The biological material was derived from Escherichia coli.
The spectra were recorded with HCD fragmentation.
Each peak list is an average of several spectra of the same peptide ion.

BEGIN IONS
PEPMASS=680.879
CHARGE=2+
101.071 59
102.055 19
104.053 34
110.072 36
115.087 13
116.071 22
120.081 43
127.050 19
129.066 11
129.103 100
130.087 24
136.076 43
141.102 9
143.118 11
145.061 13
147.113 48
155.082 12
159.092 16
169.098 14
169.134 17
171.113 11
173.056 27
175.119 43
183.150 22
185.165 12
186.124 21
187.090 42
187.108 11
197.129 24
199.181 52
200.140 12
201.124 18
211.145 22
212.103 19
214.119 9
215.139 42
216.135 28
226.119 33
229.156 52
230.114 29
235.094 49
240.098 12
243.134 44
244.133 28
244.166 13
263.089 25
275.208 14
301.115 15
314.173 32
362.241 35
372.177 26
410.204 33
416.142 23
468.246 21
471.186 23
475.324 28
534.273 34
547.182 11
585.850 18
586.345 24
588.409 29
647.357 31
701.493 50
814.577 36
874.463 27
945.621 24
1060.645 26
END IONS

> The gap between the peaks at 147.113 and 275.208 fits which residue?
Gap: 128.095 | Match: lysine (K) | Residue mass: 128.095

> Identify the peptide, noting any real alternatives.
GDQDMILLLSKK, probability 0.99

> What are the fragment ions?
129.103: y1-H2O
101.071: imm Q
701.493: y6
147.113: y1
814.577: y7
362.241: y3
104.053: imm M
588.409: y5
475.324: y4
173.056: b2
1060.645: y9
130.087: y1-NH3
586.345: y10-NH3^2
945.621: y8
416.142: b4
585.850: y10-H2O^2
301.115: b3
275.208: y2
145.061: a2
547.182: b5

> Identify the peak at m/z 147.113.
What appears at m/z 147.113 is y1, namely the last residue (K), charge 1+.